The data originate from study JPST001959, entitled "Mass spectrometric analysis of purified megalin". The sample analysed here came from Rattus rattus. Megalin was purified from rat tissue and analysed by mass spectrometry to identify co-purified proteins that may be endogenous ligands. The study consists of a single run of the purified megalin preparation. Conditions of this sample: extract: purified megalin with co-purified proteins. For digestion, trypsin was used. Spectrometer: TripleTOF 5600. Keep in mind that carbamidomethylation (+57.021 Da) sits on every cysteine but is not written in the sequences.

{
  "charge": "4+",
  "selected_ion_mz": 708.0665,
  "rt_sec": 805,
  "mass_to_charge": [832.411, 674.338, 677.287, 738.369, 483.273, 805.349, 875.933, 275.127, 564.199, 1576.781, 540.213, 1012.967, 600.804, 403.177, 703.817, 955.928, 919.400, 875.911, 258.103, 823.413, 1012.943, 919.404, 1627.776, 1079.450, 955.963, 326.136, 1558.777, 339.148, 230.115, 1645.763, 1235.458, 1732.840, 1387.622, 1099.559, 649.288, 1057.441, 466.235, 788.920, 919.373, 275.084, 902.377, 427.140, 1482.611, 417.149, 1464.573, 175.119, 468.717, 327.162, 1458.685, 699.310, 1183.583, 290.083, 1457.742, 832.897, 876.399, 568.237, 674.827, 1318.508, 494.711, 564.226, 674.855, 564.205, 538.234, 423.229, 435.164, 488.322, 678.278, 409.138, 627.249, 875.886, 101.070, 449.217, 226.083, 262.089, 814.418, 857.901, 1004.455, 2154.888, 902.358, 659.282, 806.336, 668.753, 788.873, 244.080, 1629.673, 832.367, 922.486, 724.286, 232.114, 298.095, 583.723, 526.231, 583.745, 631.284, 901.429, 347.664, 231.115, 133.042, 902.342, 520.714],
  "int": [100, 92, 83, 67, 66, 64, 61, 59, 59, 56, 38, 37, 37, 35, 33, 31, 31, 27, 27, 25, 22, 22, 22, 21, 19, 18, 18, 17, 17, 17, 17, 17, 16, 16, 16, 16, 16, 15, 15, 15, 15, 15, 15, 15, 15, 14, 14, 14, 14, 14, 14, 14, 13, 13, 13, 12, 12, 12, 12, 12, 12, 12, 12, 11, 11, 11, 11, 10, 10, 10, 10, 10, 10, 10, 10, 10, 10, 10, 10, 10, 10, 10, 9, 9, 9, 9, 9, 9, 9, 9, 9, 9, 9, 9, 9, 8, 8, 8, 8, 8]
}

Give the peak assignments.
832.411 y14^2, 674.338 y11^2, 677.287 b5, 738.369 y12^2, 483.273 y4, 805.349 b6, 275.127 b2, 564.199 b4, 1576.781 y13, 540.213 b8^2, 600.804 y10^2, 403.177 b6^2, 703.817 prec-NH3^4, 955.928 y16^2, 875.911 y15^2, 823.413 y7-NH3, 1012.943 y17^2, 1558.777 y13-H2O, 339.148 b5^2, 230.115 int. TQ, 1645.763 y14-H2O, 1235.458 b10-H2O, 1732.840 y15-H2O, 1099.559 y9, 649.288 a5, 466.235 y4-NH3, 919.373 b7, 275.084 int. NC, 427.140 int. HCE, 1482.611 b12, 417.149 b3-H2O, 1464.573 b12-H2O, 175.119 y1, 1458.685 y12-NH3, 1183.583 y10-NH3, 290.083 int. CE, 1457.742 y12-H2O, 435.164 b3, 627.249 b10^2, 262.089 int. TC, 1004.455 y17-NH3^2, 902.358 b7-NH3, 659.282 b5-H2O, 806.336 b13-H2O^2, 668.753 b11-H2O^2, 788.873 y13^2, 1629.673 b13, 922.486 y8-NH3, 583.723 b9^2, 133.042 C(cam) immonium

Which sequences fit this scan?
1. HHCELQNCSSTQFTCVNSRPPNR (almost certain, 99%)